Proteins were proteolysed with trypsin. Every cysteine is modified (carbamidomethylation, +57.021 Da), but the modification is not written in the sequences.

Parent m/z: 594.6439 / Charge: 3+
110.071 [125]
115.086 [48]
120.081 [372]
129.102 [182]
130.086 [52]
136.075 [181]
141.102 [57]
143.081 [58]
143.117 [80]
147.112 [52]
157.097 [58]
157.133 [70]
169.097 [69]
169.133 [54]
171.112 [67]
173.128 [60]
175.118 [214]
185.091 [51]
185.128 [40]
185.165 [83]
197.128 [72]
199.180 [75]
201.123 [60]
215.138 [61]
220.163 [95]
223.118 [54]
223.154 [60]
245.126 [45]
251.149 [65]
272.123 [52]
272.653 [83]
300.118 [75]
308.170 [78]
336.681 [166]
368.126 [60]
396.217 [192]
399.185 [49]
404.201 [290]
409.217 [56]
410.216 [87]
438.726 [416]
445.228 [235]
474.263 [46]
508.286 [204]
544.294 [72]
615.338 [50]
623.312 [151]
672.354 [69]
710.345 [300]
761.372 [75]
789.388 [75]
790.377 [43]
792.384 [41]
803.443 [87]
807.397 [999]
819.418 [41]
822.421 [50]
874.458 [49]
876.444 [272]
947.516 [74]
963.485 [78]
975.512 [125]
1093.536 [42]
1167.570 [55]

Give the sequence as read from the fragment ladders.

The 3+ precursor at m/z 594.6439 corresponds to a neutral mass of 1780.910 Da.

y ladder from the C-terminus, baseline water + proton = 19.018:
y1 175.118: +156.100 = R
y3 409.217: +234.099 = a gap that fits A + Y, or F + S, or H + P (order open)
y4 508.286: +99.069 = V
y5 623.312: +115.026 = D
y6 710.345: +87.033 = S
y7 807.397: +97.052 = P
y? 963.485: +156.088 = a gap that fits R, or G + V (order open)
y? 1167.570: +204.085 = a gap that fits F + G (order open)
Last y -> MH+ (whole peptide): 614.35 = an unread stretch

b ions, from the N-terminus, starting at a proton (1.007):
b2 251.149: +250.142 = a gap that fits H + L/I (order open)
b3 308.170: +57.021 = G
b4 445.228: +137.058 = H
b5 544.294: +99.066 = V
b6 615.338: +71.044 = A
b7 672.354: +57.016 = G
b8 819.418: +147.064 = F
b9 876.444: +57.026 = G
b10 975.512: +99.068 = V

The steps fix [250.142 Da]GHVAGFGVPSDV[234.099 Da]R, where a mass stands for residues that they leave open.

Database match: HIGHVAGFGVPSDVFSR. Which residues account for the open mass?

HI weighs 250.143, for the gap of 250.142.
FS weighs 234.100, for the gap of 234.099.
Calculated mass 1780.901 Da; observed 1780.910 Da.

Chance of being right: 99%
Fragment assignments: 110.071 -> immonium H, 120.081 -> immonium F, 129.102 -> GV-CO internal, 143.117 -> IG-CO internal, 157.097 -> GV internal, 169.133 -> VP-CO internal, 171.112 -> IG internal, 175.118 -> y1, 185.091 -> PS internal, 197.128 -> VP internal, 223.118 -> b4^2, 223.154 -> a2, 245.126 -> y2-NH3, 251.149 -> b2, 272.653 -> b5^2, 300.118 -> PSD internal, 308.170 -> b3, 336.681 -> b7^2, 399.185 -> VPSD internal, 404.201 -> y7^2, 409.217 -> y3, 410.216 -> b8^2, 438.726 -> b9^2, 445.228 -> b4, 508.286 -> y4, 544.294 -> b5, 615.338 -> b6, 623.312 -> y5, 672.354 -> b7, 710.345 -> y6, 789.388 -> y7-H2O, 790.377 -> y7-NH3, 807.397 -> y7, 819.418 -> b8, 876.444 -> b9, 947.516 -> a10, 963.485 -> y9, 975.512 -> b10, 1093.536 -> y10-NH3, 1167.570 -> y11